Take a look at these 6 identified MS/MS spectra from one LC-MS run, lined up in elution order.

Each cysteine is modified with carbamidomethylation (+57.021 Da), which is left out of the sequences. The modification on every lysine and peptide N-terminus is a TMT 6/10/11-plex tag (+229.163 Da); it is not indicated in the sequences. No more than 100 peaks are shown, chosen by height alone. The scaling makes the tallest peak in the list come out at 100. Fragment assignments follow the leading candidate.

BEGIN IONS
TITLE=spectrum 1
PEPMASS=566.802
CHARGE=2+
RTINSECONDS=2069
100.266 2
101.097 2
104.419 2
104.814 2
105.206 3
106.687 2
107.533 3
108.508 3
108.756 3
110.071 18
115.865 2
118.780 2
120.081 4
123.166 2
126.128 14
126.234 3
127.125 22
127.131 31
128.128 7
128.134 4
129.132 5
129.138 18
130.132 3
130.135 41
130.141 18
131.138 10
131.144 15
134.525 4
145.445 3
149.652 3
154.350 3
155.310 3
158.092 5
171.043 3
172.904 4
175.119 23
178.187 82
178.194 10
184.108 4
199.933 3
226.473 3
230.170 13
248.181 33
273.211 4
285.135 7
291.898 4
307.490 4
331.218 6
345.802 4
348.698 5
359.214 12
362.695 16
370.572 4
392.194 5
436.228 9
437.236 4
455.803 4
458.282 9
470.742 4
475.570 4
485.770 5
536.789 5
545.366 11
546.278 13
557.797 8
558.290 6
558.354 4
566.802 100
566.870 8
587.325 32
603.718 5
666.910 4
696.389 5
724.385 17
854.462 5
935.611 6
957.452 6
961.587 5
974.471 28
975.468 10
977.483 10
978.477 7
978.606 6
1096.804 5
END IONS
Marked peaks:
mz,ion
175.119,y1
546.278,y4
359.214,b1
458.282,b2
587.325,b3
724.385,b4
362.695,b4^2
436.228,b5^2
158.092,y1-NH3
392.194,y3-NH3
470.742,b6-H2O^2
331.218,a1
696.389,a4
557.797,precursor-H2O^2
558.290,precursor-NH3^2
566.802,precursor^2
110.071,imm(H)
120.081,imm(F)
230.170,intact tag
126.128,reporter
127.125,reporter
127.131,reporter
128.128,reporter
128.134,reporter
129.132,reporter
129.138,reporter
130.132,reporter
130.135,reporter
130.141,reporter
131.138,reporter
131.144,reporter
Peptide: EVEHFSR (strong)

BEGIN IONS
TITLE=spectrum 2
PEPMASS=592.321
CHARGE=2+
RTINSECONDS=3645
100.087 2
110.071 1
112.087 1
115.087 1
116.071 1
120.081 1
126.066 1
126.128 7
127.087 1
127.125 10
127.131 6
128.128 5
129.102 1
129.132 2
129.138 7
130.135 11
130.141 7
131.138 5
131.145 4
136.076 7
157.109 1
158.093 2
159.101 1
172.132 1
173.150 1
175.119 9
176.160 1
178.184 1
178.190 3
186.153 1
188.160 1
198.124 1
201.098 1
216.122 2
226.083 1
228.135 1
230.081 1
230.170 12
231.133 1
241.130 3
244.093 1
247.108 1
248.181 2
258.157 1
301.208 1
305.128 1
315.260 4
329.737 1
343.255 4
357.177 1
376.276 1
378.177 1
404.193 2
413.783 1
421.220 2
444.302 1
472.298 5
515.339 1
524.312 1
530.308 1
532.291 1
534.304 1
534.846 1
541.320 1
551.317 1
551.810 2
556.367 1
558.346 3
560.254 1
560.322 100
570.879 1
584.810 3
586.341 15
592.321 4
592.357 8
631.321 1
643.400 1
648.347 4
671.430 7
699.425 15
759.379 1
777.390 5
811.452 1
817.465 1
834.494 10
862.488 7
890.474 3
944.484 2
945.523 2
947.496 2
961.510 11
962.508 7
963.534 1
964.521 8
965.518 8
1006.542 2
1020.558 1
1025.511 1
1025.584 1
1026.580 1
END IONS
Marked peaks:
mz,ion
175.119,y1
343.255,b1
472.298,b2
586.341,b3
699.425,b4
862.488,b5
157.109,y1-H2O
158.093,y1-NH3
258.157,y2-CH4SO
305.128,y2-NH3
421.220,y3-CH4SO
534.304,y4-CH4SO
648.347,y5-CH4SO
777.390,y6-CH4SO
945.523,b6-CH4SO
315.260,a1
444.302,a2
558.346,a3
671.430,a4
834.494,a5
560.322,precursor-CH4SO^2
592.321,precursor^2
357.177,int(ENI)
112.087,imm(R-NH3)
136.076,imm(Y)
230.170,intact tag
126.128,reporter
127.125,reporter
127.131,reporter
128.128,reporter
129.132,reporter
129.138,reporter
130.135,reporter
130.141,reporter
131.138,reporter
131.145,reporter
Peptide: IENIYM[Oxidation]R (very strong)

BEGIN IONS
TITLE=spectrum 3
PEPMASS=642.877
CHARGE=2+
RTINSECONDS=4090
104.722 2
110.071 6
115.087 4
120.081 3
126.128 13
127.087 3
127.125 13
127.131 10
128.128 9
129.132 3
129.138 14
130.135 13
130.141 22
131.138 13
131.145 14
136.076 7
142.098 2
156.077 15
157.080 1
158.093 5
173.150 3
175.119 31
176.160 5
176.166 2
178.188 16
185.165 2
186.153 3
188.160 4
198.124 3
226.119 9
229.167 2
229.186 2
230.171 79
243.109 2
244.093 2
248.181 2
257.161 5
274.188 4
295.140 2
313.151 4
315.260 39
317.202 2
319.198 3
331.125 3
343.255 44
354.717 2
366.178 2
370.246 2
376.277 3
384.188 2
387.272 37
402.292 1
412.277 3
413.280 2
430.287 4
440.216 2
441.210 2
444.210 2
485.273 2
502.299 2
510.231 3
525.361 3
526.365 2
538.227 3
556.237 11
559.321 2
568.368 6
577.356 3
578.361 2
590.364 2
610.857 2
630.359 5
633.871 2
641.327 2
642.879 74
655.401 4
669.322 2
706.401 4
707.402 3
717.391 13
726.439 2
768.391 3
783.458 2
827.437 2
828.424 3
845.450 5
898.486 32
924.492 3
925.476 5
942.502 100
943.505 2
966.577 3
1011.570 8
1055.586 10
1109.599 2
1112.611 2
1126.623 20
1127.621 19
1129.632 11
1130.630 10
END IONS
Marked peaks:
mz,ion
175.119,y1
274.188,y2
387.272,y3
502.299,y4
559.321,y5
630.359,y6
717.391,y7
845.450,y8
942.502,y9
343.255,b1
568.368,b3
655.401,b4
726.439,b5
783.458,b6
898.486,b7
1011.570,b8
158.093,y1-NH3
257.161,y2-NH3
370.246,y3-NH3
485.273,y4-NH3
827.437,y8-H2O
828.424,y8-NH3
924.492,y9-H2O
925.476,y9-NH3
315.260,a1
633.871,precursor-H2O^2
642.879,precursor^2
198.124,int(PQ-CO)
226.119,int(PQ)
244.093,int(AGD)
295.140,int(PQS-H2O)
313.151,int(PQS)
331.125,int(SAGD)
384.188,int(PQSA)
441.210,int(PQSAG)
556.237,int(PQSAGD)
230.171,intact tag
126.128,reporter
127.125,reporter
127.131,reporter
128.128,reporter
129.132,reporter
129.138,reporter
130.135,reporter
130.141,reporter
131.138,reporter
131.145,reporter
943.505,y9 13C
Peptide: LPQSAGDLVR (very strong)

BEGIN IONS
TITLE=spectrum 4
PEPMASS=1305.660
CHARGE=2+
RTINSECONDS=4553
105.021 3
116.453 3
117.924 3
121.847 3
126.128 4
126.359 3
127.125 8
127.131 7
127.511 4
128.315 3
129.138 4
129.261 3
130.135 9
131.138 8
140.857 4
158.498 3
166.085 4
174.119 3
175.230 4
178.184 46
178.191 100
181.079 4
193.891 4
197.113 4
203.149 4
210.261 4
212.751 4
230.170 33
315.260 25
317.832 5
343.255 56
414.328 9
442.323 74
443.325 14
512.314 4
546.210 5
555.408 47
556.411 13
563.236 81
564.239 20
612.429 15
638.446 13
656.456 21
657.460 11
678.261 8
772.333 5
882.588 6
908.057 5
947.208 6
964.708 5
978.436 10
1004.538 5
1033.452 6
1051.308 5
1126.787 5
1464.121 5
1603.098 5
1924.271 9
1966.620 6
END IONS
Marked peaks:
mz,ion
563.236,y6
678.261,y7
1033.452,y12
343.255,b1
442.323,b2
555.408,b3
656.456,b4
546.210,y6-NH3
772.333,y18-H2O^2
638.446,b4-H2O
315.260,a1
414.328,a2
230.170,intact tag
126.128,reporter
127.125,reporter
127.131,reporter
129.138,reporter
130.135,reporter
131.138,reporter
443.325,b2 13C
556.411,b3 13C
564.239,y6 13C
657.460,b4 13C
Peptide: LVLTPPAGAGPSGETGAAGVDGGCGGR (strong)

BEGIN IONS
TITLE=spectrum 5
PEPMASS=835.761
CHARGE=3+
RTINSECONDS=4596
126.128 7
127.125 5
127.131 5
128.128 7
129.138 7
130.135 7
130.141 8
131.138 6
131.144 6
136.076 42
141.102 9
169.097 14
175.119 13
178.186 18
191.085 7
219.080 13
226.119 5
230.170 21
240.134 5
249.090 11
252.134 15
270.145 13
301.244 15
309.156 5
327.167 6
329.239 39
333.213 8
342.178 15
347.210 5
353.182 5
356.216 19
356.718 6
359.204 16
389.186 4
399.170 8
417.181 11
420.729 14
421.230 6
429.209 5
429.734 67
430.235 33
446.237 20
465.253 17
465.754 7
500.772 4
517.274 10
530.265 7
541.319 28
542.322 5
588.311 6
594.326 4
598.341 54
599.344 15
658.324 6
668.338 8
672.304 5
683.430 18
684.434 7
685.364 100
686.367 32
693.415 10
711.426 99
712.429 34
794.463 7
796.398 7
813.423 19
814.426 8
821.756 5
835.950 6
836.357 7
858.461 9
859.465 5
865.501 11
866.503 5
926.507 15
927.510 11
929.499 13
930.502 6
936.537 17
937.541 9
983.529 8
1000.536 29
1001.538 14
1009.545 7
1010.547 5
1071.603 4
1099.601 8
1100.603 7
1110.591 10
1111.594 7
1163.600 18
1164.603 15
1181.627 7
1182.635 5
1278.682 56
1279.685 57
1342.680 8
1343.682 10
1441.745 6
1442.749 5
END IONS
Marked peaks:
mz,ion
175.119,y1
359.204,y3
446.237,y4
517.274,y5
588.311,y6
685.364,y7
813.423,y8
926.507,y9
1342.680,y13
329.239,b1
541.319,b3
598.341,b4
711.426,b5
858.461,b6
929.499,b7
1000.536,b8
1163.600,b9
342.178,y3-NH3
429.209,y4-NH3
668.338,y7-NH3
796.398,y8-NH3
1009.545,y10-CH4SO
1110.591,y11-CH4SO
1181.627,y12-CH4SO
1278.682,y13-CH4SO
1441.745,y14-CH4SO
693.415,b5-H2O
794.463,b6-CH4SO
865.501,b7-CH4SO
936.537,b8-CH4SO
1099.601,b9-CH4SO
301.244,a1
683.430,a5
814.426,precursor-CH4SO^3
141.102,int(PA-CO)
169.097,int(PA)
191.085,int(M[Oxidation]A-CO)
219.080,int(M[Oxidation]A)
226.119,int(QP)
240.134,int(PAA)
249.090,int(TM[Oxidation])
252.134,int(PAT-H2O)
270.145,int(PAT)
327.167,int(PAAS)
389.186,int(M[Oxidation]LQ)
417.181,int(PATM[Oxidation])
530.265,int(PATM[Oxidation]L)
658.324,int(PATM[Oxidation]LQ)
136.076,imm(Y)
230.170,intact tag
126.128,reporter
127.125,reporter
127.131,reporter
128.128,reporter
129.138,reporter
130.135,reporter
130.141,reporter
131.138,reporter
131.144,reporter
542.322,b3 13C
599.344,b4 13C
684.434,a5 13C
686.367,y7 13C
712.429,b5 13C
859.465,b6 13C
866.503,b7-CH4SO 13C
927.510,y9 13C
930.502,b7 13C
937.541,b8-CH4SO 13C
1001.538,b8 13C
1010.547,y10-CH4SO 13C
1100.603,b9-CH4SO 13C
1111.594,y11-CH4SO 13C
1164.603,b9 13C
1182.635,y12-CH4SO 13C
1279.685,y13-CH4SO 13C
1343.682,y13 13C
1442.749,y14-CH4SO 13C
Peptide: VPDGIM[Oxidation]AAYPATM[Oxidation]LQPAASPSR (very strong)

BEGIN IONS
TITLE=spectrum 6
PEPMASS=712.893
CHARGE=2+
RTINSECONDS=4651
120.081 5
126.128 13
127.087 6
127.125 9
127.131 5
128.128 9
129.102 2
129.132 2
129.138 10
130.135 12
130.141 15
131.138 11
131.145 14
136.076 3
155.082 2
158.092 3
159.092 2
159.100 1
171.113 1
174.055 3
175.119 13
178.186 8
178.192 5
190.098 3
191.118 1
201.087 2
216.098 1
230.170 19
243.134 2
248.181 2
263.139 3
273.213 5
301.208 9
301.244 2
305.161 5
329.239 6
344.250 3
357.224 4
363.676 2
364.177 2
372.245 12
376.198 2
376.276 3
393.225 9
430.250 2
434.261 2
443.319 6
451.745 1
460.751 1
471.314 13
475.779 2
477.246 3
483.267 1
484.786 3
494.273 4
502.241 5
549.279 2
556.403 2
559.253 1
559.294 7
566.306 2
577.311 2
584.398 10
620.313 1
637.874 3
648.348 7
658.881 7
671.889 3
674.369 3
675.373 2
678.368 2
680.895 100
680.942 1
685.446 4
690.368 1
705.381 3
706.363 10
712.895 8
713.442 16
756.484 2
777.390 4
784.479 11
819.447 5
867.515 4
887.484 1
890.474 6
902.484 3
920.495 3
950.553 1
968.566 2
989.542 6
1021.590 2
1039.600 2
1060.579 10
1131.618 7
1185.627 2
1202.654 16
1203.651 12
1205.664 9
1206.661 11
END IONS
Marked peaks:
mz,ion
175.119,y1
393.225,y3
494.273,y4
301.208,b1
372.245,b2
471.314,b3
584.398,b4
784.479,b6
158.092,y1-NH3
305.161,y2-NH3
376.198,y3-NH3
477.246,y4-NH3
577.311,y5-CH4SO
648.348,y6-CH4SO
777.390,y7-CH4SO
890.474,y8-CH4SO
989.542,y9-CH4SO
1060.579,y10-CH4SO
867.515,b7-CH4SO
968.566,b8-CH4SO
1039.600,b9-CH4SO
273.213,a1
344.250,a2
443.319,a3
556.403,a4
756.484,a6
680.895,precursor-CH4SO^2
712.895,precursor^2
120.081,imm(F)
230.170,intact tag
126.128,reporter
127.125,reporter
127.131,reporter
128.128,reporter
129.132,reporter
129.138,reporter
130.135,reporter
130.141,reporter
131.138,reporter
131.145,reporter
Peptide: AAVLEAM[Oxidation]TAFR (very strong)

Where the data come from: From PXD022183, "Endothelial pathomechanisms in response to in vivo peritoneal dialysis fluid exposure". Species of origin: Homo sapiens. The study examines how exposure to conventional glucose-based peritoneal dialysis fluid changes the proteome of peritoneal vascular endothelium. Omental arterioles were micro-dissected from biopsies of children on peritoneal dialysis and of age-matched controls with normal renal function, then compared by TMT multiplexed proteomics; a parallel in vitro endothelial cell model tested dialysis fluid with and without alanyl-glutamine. The protein sample was treated with trypsin for digestion. Measured on Q Exactive (HCD).